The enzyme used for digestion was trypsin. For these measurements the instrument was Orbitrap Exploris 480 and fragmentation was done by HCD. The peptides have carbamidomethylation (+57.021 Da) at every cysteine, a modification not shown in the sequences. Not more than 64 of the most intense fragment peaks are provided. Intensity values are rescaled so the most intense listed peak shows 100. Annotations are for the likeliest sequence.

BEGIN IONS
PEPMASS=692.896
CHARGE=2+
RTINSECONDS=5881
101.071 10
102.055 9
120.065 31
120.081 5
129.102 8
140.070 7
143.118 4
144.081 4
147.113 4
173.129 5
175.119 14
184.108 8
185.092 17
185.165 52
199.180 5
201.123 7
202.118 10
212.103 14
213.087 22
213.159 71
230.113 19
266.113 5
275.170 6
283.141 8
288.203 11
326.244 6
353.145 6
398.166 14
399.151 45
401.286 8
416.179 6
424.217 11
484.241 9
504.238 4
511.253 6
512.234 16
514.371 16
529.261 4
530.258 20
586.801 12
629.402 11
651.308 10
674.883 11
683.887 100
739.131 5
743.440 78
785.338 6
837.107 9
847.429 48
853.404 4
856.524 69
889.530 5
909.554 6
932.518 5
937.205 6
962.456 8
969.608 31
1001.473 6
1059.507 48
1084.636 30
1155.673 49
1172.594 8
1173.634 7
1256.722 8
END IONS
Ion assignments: parent-H2O++ 683.887 | y(6) 743.440 | y(7) 856.524 | y(10) 1155.673 | b(4)-NH3 399.151 | y(8) 969.608 | y(9) 1084.636 | b(2)-NH3 213.087 | b(2) 230.113 | b(5)-NH3 512.234 | y(4) 514.371 | y(1) 175.119 | b(4)-H2O 398.166 | b(2)-H2O 212.103 | y(2) 288.203 | y(5) 629.402 | a(1) 101.071 | a(2) 202.118 | y(3) 401.286 | y(11) 1256.722 | b(3)-H2O 283.141 | b(5)-H2O 511.253 | b(4) 416.179 | b(5) 529.261 | b(8)-H2O 853.404
Likeliest peptide: QTADLINDLILR (99%)
Modifications: none
Elemental formula: C60H105N17O20
Observed mass: 1383.777 Da
Stretches of unproven order: none
Probably mixed in: VILPDPVFNDQK (2+, m/z 692.88): y(1) 147.113 | b(2) 213.159 | y(2) 275.170 | b(3) 326.244 | y(4) 504.238 | y(5) 651.308 | y(7) 847.429 | y(8) 962.456 | y(9) 1059.507 | y(10) 1172.594